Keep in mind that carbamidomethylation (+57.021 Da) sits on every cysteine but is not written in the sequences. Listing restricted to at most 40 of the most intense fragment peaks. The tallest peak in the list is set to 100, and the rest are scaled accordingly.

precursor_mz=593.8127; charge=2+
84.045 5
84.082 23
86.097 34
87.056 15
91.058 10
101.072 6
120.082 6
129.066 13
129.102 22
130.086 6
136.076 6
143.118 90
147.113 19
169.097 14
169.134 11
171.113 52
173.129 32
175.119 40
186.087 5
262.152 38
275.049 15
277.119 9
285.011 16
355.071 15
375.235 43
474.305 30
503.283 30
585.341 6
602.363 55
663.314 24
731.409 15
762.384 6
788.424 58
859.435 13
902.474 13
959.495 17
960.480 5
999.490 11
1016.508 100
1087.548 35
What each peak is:
175.119 → y1+
262.152 → y2+
375.235 → y3+
474.305 → y4+
602.363 → y5+
731.409 → y6+
788.424 → y7+
902.474 → y8+
959.495 → y9+
1016.508 → y10+
1087.548 → y11+
171.113 → b2+
585.341 → y5-NH3+
999.490 → y10-NH3+
143.118 → a2+
129.066 → internal AG
186.087 → internal AGG
84.045 → imm(E-H2O)
86.097 → imm(L/I)
87.056 → imm(N)
101.072 → imm(Q)
Likeliest peptide: VAGGNGEQVLSR (confidence 0.99)
Mods: none | Molecular formula: C48H83N17O18 | Monoisotopic mass: 1185.6102 Da | Bond coverage: 11 of 11 | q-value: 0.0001 | Neutral mass: 1185.611 Da | Order taken from the database: none

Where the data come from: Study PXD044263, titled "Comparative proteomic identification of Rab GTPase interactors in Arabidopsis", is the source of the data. Sample source (organism): Arabidopsis thaliana. Recorded for this sample: strain: Col-0; material: roots; treatment: naphthyl acetic acid; dose: 5 µM; time: 3 days after treatment (17 days growth); medium: 0.3x Murashige and Skoog, 1% sucrose, liquid; extract: anti-GFP co-immunoprecipitation of crosslinked microsomes. Protease for the digest: trypsin. Acquisition instrument: Q Exactive.